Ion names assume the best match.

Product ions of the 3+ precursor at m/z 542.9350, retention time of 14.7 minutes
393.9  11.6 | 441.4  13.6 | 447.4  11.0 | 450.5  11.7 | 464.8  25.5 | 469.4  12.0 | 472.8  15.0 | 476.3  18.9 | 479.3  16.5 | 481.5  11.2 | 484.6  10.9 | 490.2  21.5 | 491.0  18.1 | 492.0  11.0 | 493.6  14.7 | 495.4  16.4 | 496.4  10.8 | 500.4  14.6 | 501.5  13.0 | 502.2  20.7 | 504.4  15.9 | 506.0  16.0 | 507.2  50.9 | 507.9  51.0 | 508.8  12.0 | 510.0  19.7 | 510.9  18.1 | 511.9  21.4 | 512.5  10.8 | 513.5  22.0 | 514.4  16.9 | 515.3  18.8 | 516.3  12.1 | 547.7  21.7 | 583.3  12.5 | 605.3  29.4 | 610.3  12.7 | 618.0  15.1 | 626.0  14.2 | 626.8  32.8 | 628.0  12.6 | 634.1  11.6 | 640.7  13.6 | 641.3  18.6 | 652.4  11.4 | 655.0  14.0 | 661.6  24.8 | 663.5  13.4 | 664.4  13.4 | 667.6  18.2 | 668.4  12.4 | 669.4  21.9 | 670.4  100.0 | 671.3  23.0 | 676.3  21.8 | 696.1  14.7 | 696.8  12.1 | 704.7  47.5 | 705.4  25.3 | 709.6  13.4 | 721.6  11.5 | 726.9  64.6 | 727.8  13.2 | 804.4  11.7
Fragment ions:
mz,ion
676.3,y5
804.4,y6 +Q
583.3,y9^2 +HSH
626.8,y10^2 +S
670.4,y11^2 +S
726.9,y12^2 +L
476.3,b9^2
Proposed peptide: SSLSSHSHQSQIYR(+10.01) (confidence 99%)
Chemical formula: C61[13C]6H105N19[15N]4O24; Calculated monoisotopic mass: 1625.7786 Da; Protein match: Protein transport protein Sec16A (SEC16A, O15027); Residues: 1368-1381; Species: Homo sapiens; Precursor neutral mass: 1625.783 Da

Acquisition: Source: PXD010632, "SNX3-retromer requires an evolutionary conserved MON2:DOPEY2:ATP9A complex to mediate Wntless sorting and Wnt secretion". Taxon: Homo sapiens. Sample conditions: strain: RPE-1; material: cell lysate; extract: GFP nanotrap immunoprecipitation; silac channels: GFP (light), GFP-SNX3 (medium), GFP-SNX12 (heavy). The enzyme used for digestion was trypsin. Instrument: LTQ Orbitrap Velos (fragmentation by CID). The fragment scans are low resolution (about ±0.5 m/z).